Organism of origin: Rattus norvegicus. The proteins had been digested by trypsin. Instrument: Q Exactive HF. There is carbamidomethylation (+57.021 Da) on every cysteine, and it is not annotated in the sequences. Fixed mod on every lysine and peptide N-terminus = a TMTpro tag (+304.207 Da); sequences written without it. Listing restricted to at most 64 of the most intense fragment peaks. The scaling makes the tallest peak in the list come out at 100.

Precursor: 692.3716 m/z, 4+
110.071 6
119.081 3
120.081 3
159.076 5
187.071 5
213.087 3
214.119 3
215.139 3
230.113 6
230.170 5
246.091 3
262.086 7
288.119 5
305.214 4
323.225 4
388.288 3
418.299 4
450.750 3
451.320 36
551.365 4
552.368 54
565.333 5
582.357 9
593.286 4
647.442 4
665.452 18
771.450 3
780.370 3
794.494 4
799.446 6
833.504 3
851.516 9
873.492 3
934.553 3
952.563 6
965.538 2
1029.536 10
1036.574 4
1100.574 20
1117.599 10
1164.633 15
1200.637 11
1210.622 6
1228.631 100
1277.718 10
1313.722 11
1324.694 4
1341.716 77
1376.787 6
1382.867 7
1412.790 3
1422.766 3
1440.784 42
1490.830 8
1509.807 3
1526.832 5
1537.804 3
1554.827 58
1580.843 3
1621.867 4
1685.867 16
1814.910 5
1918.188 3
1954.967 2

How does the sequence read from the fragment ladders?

Precursor neutral mass is 2765.457 Da (m/z 692.3716, charge state 4+).

y series (read from the C-terminus; start 19.018, water plus a proton):
y1 451.320: +432.302 = K(+304.21)
y2 552.368: +101.048 = T
y3 665.452: +113.084 = L/I
y4 794.494: +129.042 = E
y5 851.516: +57.022 = G
y6 952.563: +101.047 = T
Subtracting the last y ion from MH+: 1813.90 = a stretch that the mass alone does not identify

From a start of one proton (1.007), the b ions read from the N-terminal end:
b1 418.299: +417.292 = L/I with the terminal +304.21
b2 565.333: +147.034 = M(+15.99)
b4 799.446: +234.113 = perhaps A + Y, or F + S, or H + P (order unknown)
b6 1029.536: +230.090 = perhaps E + T, or M + V (order unknown)
b7 1100.574: +71.038 = A
b8 1228.631: +128.057 = Q
b9 1341.716: +113.085 = L/I
b10 1440.784: +99.068 = V
b11 1554.827: +114.043 = N
b12 1685.867: +131.040 = M
b13 1814.910: +129.043 = E

Result: LM(+15.99)<234.113><230.090>AQLVNMETGELTK, incomplete where a mass is shown. I and L are not distinguished.

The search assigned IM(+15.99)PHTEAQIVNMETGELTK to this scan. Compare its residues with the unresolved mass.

Gap 234.113 -> PH (234.112)
Gap 230.090 -> TE (230.090)
The peptide's calculated mass is 2765.459 Da.

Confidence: secure
Peaks accounted for: {"110.071": "imm(H)", "159.076": "internal TG", "187.071": "internal GE", "214.119": "internal VN", "215.139": "internal LT", "246.091": "internal NM", "288.119": "internal ETG", "305.214": "tag ion", "418.299": "b1", "450.750": "b5++", "451.320": "y1", "552.368": "y2", "565.333": "b2", "647.442": "y3-H2O", "665.452": "y3", "771.450": "a4", "794.494": "y4", "799.446": "b4", "833.504": "y5-H2O", "851.516": "y5", "934.553": "y6-H2O", "952.563": "y6", "965.538": "b6-CH4SO", "1029.536": "b6", "1036.574": "b7-CH4SO", "1100.574": "b7", "1164.633": "b8-CH4SO", "1200.637": "a8", "1210.622": "b8-H2O", "1228.631": "b8", "1277.718": "b9-CH4SO", "1313.722": "a9", "1324.694": "b9-NH3", "1341.716": "b9", "1376.787": "b10-CH4SO", "1412.790": "a10", "1422.766": "b10-H2O", "1440.784": "b10", "1490.830": "b11-CH4SO", "1526.832": "a11", "1537.804": "b11-NH3", "1554.827": "b11", "1621.867": "b12-CH4SO", "1685.867": "b12", "1814.910": "b13", "1954.967": "b15-H2O"}